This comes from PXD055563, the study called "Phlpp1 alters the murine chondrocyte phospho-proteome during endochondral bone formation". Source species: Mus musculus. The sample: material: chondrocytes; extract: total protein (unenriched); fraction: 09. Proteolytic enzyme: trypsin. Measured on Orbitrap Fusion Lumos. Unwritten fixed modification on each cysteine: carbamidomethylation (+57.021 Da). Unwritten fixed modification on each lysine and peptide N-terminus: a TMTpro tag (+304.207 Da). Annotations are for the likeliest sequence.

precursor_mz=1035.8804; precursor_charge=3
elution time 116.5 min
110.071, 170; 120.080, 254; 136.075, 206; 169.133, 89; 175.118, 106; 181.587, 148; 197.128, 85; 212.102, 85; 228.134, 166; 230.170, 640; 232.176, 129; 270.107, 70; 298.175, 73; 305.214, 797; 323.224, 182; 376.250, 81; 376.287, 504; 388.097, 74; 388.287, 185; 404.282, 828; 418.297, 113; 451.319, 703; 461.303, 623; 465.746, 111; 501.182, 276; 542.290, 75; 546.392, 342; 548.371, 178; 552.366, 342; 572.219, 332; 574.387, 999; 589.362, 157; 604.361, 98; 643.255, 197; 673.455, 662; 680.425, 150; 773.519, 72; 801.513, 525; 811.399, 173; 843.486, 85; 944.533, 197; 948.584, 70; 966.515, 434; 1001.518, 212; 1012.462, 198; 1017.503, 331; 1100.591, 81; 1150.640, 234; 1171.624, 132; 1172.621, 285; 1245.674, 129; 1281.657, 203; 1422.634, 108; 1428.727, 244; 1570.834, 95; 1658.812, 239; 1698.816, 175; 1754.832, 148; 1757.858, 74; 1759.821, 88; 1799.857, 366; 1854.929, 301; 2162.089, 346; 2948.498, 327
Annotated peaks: 451.319 is y1 | 552.366 is y2 | 680.425 is y3 | 843.486 is y4 | 944.533 is y5 | 1281.657 is y8 | 1428.727 is y9 | 1658.812 is y11 | 1854.929 is y13 | 404.282 is b1 | 461.303 is b2 | 574.387 is b3 | 673.455 is b4 | 801.513 is b5 | 948.584 is b6 | 1150.640 is b8 | 2162.089 is b17 | 376.287 is a1 | 546.392 is a3 | 773.519 is a5 | 169.133 is PV-CO internal | 197.128 is PV internal | 228.134 is VQ internal | 298.175 is TPV internal | 120.080 is imm(F) | 136.075 is imm(Y) | 305.214 is intact tag
Best match: VGLVQFSDTPVTEFSLDTYQTK with a sodium ion in place of a proton (+21.982 Da); the site is not settled 90%
Organism: Mus musculus | Observed mass: 3104.619 Da